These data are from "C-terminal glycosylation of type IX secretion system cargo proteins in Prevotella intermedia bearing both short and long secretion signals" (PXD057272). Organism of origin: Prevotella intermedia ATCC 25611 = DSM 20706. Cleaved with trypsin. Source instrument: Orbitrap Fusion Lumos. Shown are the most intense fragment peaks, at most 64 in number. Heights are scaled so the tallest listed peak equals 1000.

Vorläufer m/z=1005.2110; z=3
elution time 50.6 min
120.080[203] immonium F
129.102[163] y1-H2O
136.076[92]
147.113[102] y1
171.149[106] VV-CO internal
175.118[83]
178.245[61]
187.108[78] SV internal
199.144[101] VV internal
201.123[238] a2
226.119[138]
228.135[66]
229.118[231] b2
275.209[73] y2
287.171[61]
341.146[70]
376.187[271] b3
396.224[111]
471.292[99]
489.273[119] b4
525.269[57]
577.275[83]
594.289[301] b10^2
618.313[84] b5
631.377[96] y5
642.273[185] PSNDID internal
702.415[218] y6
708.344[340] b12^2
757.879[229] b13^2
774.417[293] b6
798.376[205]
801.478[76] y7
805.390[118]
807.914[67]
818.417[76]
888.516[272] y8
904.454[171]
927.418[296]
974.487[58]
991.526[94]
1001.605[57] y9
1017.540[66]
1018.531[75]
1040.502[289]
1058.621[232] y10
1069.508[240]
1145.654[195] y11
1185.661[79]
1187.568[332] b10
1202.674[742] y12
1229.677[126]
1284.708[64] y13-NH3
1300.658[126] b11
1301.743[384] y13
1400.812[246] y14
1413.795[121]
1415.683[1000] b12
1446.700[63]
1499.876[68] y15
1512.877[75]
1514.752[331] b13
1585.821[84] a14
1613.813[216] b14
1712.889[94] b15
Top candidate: DLFLERPSNDIDVVVVGSGISVANELKK
Posterior probability: 99%
Chemical formula: C133H221N35O44; Calculated monoisotopic mass: 3012.6132 Da; Share of listed intensity explained: 72%; Cleavages seen: 21 of 27; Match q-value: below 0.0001; Neutral mass: 3012.611 Da